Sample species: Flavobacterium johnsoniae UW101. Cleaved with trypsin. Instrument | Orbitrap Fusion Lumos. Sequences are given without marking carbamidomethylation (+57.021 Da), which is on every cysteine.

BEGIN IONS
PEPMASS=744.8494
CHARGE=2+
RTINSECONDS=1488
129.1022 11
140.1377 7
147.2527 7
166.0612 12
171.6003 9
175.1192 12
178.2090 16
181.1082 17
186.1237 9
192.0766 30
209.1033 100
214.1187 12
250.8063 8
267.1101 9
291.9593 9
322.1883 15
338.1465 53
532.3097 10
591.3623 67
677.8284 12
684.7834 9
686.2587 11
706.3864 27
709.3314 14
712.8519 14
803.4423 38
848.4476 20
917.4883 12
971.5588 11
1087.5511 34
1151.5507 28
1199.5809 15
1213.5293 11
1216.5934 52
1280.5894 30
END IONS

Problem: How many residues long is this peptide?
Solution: The peptide is 13 residues long.

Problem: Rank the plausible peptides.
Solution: {"AHESM(+15.99)NPN(+0.98)GVIFR": 0.99}

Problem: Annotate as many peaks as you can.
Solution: b2 (209.10) | y5 (591.36) | b3 (338.15) | y11-CH4SO (1216.59) | y7 (803.44) | y10-CH4SO (1087.55) | y11 (1280.59) | y10 (1151.55) | y6 (706.39) | a2 (181.11) | y2 (322.19) | y12 2+ (709.33) | prec-CH4SO 2+ (712.85) | y8 (917.49) | y1 (175.12) | b6 (686.26) | internal-HE (267.11)

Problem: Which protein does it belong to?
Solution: Uncharacterized protein (Fjoh_0752, A5FLY0), residues 37 to 49.

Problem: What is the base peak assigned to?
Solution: It is b2 at m/z 209.1033: the first 2 residues (AH), charge 1+.

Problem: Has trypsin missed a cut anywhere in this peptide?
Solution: Count: 0.

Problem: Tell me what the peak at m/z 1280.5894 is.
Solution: Peak at m/z 1280.5894, assigned y11: the last 11 residues (ESMNPNGVIFR), charge 1+.